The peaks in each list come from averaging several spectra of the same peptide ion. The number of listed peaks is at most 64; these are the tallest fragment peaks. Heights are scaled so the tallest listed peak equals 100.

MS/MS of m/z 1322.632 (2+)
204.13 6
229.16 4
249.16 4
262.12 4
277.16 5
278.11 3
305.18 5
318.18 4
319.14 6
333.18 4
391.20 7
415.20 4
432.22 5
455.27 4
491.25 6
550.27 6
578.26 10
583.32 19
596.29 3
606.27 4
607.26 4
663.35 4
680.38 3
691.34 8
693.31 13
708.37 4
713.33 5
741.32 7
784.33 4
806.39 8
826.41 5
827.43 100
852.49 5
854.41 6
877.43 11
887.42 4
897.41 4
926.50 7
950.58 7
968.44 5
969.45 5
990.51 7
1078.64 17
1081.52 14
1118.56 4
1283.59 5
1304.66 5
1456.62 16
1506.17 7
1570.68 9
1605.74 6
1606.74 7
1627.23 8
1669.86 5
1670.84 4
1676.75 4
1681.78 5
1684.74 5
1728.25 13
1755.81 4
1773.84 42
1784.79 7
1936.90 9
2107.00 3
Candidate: IYNFGLYPAGDEWQLALSDGETGK
Certainty: very high, 99%
Chemical formula: C121H174N28O39
Order not shown by the fragments: I1-Y2, G5-L6, P8-A9, G10-E12, G20-E21, G23-K24
Fragment annotation: 204.13 -> y2, 305.18 -> y3, 491.25 -> y5, 606.27 -> y6, 693.31 -> y7, 806.39 -> y8, 877.43 -> y9, 990.51 -> y10, 1118.56 -> y11, 1304.66 -> y12, 1605.74 -> y15, 1773.84 -> y17, 887.42 -> y17(2+), 1936.90 -> y18, 2107.00 -> y20, 277.16 -> b2, 391.20 -> b3, 708.37 -> b6, 1755.81 -> y17-H2O, 578.26 -> b5-NH3, 691.34 -> b6-NH3, 854.41 -> b7-NH3, 249.16 -> a2, 680.38 -> a6, 318.18 -> FGL internal, 319.14 -> NFG internal, 432.22 -> NFGL internal, 1606.74 -> y15 M+1

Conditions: Biological source: Escherichia coli. Peptide fragmentation: HCD.